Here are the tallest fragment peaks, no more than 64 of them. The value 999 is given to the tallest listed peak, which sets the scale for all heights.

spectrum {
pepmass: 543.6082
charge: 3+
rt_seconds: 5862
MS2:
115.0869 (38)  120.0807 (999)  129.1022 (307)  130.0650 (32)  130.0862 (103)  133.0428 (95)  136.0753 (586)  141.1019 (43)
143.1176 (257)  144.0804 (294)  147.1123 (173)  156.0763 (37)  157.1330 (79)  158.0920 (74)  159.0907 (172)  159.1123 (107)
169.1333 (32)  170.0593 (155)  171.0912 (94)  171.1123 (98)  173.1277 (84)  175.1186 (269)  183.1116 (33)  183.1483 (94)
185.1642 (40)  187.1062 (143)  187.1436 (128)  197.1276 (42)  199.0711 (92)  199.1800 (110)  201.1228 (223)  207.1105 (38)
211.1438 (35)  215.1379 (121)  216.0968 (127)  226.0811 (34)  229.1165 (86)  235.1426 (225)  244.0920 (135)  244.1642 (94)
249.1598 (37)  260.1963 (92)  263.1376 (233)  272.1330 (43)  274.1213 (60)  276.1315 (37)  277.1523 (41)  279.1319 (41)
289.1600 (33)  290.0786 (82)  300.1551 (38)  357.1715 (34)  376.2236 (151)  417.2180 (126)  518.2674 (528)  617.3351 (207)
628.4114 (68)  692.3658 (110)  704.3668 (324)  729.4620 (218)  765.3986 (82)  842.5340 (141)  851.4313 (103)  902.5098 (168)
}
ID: VYLLC(+57.02)EFSVTQNR
Est. probability: 0.99
Mods: carbamidomethylation on C5
Error: -0.0 ppm
Bond coverage: 9 of 12
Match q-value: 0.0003
Observed mass: 1627.803 Da
Order not shown by the fragments: V1-Y2, L4-E6
Peak identities: {"120.08": "F immonium", "136.08": "Y immonium", "518.27": "y4", "704.37": "y6", "175.12": "y1", "263.14": "b2", "235.14": "a2", "201.12": "int VT", "617.34": "y5", "376.22": "b3", "187.11": "int SV", "417.22": "y3", "159.11": "int SV-CO", "851.43": "y7", "133.04": "C(cam) immonium", "173.13": "int VT-CO", "290.08": "int C(+57.02)E", "158.09": "y1-NH3", "274.12": "int LC(+57.02)", "272.13": "y2-NH3", "277.15": "int YL", "249.16": "int YL-CO", "289.16": "y2", "183.11": "int VT-H2O"}

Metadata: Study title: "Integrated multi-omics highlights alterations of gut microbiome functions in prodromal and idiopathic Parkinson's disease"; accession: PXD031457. Proteins were digested with trypsin. What were the spectra measured on? Q Exactive HF.